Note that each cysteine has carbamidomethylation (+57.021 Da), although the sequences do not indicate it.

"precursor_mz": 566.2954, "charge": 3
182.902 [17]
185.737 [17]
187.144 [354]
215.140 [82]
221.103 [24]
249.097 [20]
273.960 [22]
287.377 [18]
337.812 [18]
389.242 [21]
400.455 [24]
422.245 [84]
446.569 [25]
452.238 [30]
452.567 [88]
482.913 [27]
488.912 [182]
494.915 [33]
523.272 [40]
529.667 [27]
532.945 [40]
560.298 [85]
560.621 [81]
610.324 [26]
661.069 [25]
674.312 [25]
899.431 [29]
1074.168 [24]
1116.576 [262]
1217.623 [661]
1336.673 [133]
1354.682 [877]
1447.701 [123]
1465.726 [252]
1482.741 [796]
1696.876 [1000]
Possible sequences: {"TLQHTASDRENLVGR": "99%"}
Modifications: none | Elemental formula: C69H117N25O25 | Theoretical neutral mass: 1695.8652 Da | Matched intensity: 83% | Backbone bonds with an ion: 7 of 14 | Protein's organism: Trichoplusia ni | Observed mass: 1695.864 Da
Explained peaks: 422.245 [y_7^2]; 523.272 [y_9^2 +SD]; 1116.576 [y_10 +A]; 1217.623 [y_11 +T]; 1354.682 [y_12 +H]; 1482.741 [y_13 +Q]; 494.915 [y_13^3]; 215.140 [b_2 +TL]; 1465.726 [b_13]; 1336.673 [y_12-H2O]; 187.144 [a_2]; 560.621 [p-NH3^3]; 1696.876 [p]

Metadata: Organisms in this study: Spodoptera frugiperda and Trichoplusia ni. Sample details: strain: High Five; material: cells; extract: tryptic peptides, high pH reversed-phase prefractionated; method: MaxQuant Andromeda peak list, HCD FTMS. Digestion: trypsin. The software merged each recognised isotope cluster into one peak at charge 1.